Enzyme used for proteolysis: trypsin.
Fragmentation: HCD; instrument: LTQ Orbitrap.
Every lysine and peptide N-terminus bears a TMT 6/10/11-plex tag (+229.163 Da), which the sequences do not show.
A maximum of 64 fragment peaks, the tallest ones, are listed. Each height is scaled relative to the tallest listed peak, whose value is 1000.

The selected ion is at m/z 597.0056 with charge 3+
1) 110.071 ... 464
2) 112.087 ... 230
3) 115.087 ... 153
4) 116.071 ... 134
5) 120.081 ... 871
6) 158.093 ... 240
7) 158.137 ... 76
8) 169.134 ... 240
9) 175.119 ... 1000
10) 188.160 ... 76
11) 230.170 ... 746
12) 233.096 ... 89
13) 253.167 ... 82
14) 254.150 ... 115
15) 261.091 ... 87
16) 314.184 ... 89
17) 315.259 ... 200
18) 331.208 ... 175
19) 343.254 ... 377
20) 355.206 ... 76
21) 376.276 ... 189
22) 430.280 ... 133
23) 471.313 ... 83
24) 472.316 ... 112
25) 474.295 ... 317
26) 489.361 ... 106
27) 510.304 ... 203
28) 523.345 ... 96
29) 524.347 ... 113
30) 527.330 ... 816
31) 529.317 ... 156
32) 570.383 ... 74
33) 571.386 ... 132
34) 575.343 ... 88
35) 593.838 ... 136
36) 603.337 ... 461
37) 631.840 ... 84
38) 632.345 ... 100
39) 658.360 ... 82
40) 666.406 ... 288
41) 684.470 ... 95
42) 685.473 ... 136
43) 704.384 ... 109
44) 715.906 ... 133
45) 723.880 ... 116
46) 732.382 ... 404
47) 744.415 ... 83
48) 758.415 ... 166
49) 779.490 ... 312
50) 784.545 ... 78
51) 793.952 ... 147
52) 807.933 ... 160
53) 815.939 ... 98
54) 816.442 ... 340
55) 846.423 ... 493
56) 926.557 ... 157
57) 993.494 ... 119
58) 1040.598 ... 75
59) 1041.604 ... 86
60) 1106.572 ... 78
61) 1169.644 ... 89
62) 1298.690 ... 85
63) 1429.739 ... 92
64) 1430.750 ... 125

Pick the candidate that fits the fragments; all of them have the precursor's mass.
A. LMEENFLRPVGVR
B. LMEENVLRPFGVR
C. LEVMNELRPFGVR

Answer A: LMEENFLRPVGVR. Ion types: b and y; matched: 17 for A, 13 for B and 7 for C.

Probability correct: 99%
Ion assignments: 112.087: R-NH3 immonium, 120.081: F immonium, 158.093: y1-NH3, 175.119: y1, 230.170: tag ion, 233.096: int ME-CO, 254.150: int PVG, 261.091: int ME, 314.184: y3-NH3, 315.259: a1, 331.208: y3, 343.254: b1, 430.280: y4, 474.295: b2, 510.304: y5-NH3, 527.330: y5, 529.317: y9²⁺, 575.343: a3, 593.838: y10²⁺, 603.337: b3, 631.840: b8²⁺, 632.345: b8²⁺+i, 658.360: y11²⁺, 666.406: y6-NH3, 704.384: a4, 723.880: y12²⁺, 732.382: b4, 758.415: b11²⁺, 779.490: y7-NH3, 846.423: b5, 926.557: y8-NH3, 993.494: b6, 1040.598: y9-NH3, 1041.604: y9-NH3+i, 1106.572: b7, 1169.644: y10-NH3, 1298.690: y11-NH3